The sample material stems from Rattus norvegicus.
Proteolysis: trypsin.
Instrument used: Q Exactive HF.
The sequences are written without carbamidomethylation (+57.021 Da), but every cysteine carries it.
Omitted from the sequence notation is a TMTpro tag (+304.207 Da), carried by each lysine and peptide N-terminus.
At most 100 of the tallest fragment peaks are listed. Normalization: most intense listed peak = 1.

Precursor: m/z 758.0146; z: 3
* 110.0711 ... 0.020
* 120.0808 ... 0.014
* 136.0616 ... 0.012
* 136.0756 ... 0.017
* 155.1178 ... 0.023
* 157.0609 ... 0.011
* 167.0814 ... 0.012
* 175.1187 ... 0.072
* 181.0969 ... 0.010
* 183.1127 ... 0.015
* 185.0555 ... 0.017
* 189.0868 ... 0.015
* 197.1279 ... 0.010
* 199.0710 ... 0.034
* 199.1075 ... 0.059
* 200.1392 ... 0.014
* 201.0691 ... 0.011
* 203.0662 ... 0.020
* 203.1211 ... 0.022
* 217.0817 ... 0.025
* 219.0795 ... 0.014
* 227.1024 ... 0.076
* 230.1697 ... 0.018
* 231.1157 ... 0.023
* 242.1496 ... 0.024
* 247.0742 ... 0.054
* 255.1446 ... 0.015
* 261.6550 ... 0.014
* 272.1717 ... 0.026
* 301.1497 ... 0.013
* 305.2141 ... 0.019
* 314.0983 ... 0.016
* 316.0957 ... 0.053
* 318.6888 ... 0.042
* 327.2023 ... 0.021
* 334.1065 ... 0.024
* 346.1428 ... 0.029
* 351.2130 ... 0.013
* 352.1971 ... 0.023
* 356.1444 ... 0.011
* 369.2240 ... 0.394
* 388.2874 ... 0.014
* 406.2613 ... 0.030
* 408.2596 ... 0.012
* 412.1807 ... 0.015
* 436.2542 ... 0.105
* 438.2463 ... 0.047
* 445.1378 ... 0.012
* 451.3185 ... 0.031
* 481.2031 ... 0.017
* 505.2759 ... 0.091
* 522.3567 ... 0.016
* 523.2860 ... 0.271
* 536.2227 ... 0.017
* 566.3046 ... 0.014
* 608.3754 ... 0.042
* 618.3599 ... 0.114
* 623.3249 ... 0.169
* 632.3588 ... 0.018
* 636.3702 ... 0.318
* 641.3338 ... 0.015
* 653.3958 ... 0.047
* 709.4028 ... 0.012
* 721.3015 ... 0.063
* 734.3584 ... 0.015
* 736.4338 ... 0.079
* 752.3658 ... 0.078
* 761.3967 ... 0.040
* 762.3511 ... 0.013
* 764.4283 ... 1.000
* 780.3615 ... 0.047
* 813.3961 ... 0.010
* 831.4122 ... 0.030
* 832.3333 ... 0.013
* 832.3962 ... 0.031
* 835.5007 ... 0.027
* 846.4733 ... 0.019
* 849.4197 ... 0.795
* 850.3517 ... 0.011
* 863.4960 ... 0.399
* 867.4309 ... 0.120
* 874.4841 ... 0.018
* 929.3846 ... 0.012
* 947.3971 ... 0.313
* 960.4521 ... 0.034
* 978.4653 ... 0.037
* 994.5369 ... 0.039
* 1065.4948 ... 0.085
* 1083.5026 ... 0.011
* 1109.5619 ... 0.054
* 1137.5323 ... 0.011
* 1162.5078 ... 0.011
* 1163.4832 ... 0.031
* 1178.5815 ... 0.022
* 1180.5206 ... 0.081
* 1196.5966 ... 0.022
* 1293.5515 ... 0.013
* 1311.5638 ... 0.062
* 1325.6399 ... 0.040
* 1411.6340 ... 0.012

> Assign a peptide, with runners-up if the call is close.
MSLQVMDSEPEGQS(ph)PPR
Conf.: confident, 99%

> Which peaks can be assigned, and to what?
[(175.1187, "y1"), (272.1717, "y2"), (369.2240, "y3"), (536.2227, "y4"), (721.3015, "y6"), (850.3517, "y7"), (947.3971, "y8"), (436.2542, "b1"), (523.2860, "b2"), (636.3702, "b3"), (764.4283, "b4"), (863.4960, "b5"), (994.5369, "b6"), (1109.5619, "b7"), (1196.5966, "b8"), (1325.6399, "b9"), (255.1446, "y2-NH3"), (351.2130, "y3-H2O"), (352.1971, "y3-NH3"), (438.2463, "y4-H3PO4"), (566.3046, "y5-H3PO4"), (623.3249, "y6-H3PO4"), (752.3658, "y7-H3PO4"), (832.3333, "y7-H2O"), (849.4197, "y8-H3PO4"), (929.3846, "y8-H2O"), (978.4653, "y9-H3PO4"), (1065.4948, "y10-H3PO4"), (1180.5206, "y11-H3PO4"), (1311.5638, "y12-H3PO4"), (505.2759, "b2-H2O"), (618.3599, "b3-H2O"), (846.4733, "b5-NH3"), (1178.5815, "b8-H2O"), (408.2596, "a1"), (608.3754, "a3"), (736.4338, "a4"), (835.5007, "a5"), (185.0555, "internal-DS-H2O"), (189.0868, "internal-SE-CO"), (199.0710, "internal-SE-H2O"), (199.1075, "internal-EP-CO"), (203.0662, "internal-DS"), (203.1211, "internal-VM-CO"), (217.0817, "internal-SE"), (219.0795, "internal-MD-CO"), (227.1024, "internal-EP"), (231.1157, "internal-VM"), (242.1496, "internal-LQ"), (247.0742, "internal-MD"), (316.0957, "internal-MDS-H2O"), (334.1065, "internal-MDS"), (346.1428, "internal-VMD"), (356.1444, "internal-EPE"), (412.1807, "internal-PEGQ"), (305.2141, "tag ion")]